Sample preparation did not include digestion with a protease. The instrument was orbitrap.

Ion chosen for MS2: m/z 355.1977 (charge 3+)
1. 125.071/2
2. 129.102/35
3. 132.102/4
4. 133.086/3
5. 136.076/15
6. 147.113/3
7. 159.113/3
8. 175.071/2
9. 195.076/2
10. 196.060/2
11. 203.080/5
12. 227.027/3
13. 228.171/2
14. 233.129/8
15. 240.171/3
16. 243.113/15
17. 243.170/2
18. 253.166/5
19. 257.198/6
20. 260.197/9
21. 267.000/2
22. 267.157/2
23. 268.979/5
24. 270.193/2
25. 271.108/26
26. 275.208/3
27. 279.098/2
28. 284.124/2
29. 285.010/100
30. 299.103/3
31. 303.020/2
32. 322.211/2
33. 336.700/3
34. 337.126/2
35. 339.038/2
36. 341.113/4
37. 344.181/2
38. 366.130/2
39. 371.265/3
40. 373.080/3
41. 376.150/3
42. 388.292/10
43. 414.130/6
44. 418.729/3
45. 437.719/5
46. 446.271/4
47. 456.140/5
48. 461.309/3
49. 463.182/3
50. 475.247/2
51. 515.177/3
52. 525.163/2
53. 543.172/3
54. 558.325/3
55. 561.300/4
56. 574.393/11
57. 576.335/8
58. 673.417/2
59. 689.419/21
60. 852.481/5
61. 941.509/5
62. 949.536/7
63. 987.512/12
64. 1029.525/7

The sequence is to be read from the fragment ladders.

Charge 3+ and m/z 355.1977 put the neutral mass of the precursor at 1062.571 Da.

Stepping through the y ions from the C-terminus, beginning from water plus a proton (19.018):
y1 132.102: +113.084 = L/I
y2 260.197: +128.095 = K
y3 388.292: +128.095 = K
y5 574.393: +186.101 = a mass that would fit S + V
y6 689.419: +115.026 = D
y7 852.481: +163.062 = Y
y8 949.536: +97.055 = P
Subtracting the last y ion from MH+: 114.04 = N

Partial sequence: NPYD{186.101}KKL. Leu and Ile weigh the same, so both are written L.

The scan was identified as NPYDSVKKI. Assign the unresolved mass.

- SV: calculated 186.100, observed 186.101
Peptide mass: 1062.571 Da (calculated).

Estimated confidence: 0.99
Fragment matches:
y1 132.102
Imm-Y 136.076
b2-NH3 195.076
y2-NH3 243.170
y2 260.197
y6-NH3²⁺ 336.700
internal YDS 366.130
y3-NH3 371.265
internal PYD 376.150
y3 388.292
internal PYDS 463.182
y5 574.393
y6 689.419
y7 852.481
y8 949.536